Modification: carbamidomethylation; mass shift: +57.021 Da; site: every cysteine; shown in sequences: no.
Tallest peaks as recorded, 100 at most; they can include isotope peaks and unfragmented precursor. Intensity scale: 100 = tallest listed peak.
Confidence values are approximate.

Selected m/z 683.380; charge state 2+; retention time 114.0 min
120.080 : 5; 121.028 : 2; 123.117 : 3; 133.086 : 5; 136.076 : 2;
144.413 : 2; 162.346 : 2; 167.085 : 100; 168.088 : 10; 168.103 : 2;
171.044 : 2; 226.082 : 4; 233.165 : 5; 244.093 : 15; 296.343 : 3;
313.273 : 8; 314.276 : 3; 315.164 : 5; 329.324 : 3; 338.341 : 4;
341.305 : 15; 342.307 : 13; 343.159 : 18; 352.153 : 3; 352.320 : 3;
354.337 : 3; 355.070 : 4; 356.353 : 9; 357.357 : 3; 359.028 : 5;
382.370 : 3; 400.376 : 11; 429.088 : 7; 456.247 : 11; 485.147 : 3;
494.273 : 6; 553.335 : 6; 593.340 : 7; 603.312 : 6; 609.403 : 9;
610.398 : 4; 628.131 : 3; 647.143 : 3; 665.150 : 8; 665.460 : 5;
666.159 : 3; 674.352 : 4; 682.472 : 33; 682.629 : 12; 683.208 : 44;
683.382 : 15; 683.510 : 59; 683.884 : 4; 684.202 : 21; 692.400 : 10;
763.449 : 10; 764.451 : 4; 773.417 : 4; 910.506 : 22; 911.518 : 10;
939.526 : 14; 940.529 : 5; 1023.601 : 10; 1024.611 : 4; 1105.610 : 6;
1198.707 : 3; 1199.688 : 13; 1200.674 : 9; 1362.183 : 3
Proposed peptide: (+27.99)-SQVLFAVVFTAR, 0.90
Formula: C64H100N16O17
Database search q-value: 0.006
Residues whose order the peaks leave open: S1-Q2, F9-R12
Interpreted peaks: y(8) 910.51, b(3) 343.16, prec++ 683.38, b(2) 244.09, b(4) 456.25, y(7) 763.45, y(6) 692.40, y(9) 1023.60, y(5) 593.34, b(5) 603.31, y(4) 494.27, imm(F) 120.08, a(3) 315.16, y(7) iso1 764.45, y(9) iso1 1024.61, b(6) 674.35, b(7) 773.42, prec++ iso1 683.88, b(2)-H2O 226.08

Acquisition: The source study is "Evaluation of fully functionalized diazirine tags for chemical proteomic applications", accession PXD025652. Organism: Homo sapiens. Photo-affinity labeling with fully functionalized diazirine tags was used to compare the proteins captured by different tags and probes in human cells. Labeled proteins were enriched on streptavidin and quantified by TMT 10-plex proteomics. Protein digestion was performed with trypsin. Fragmentation: HCD; instrument: Orbitrap Fusion Lumos.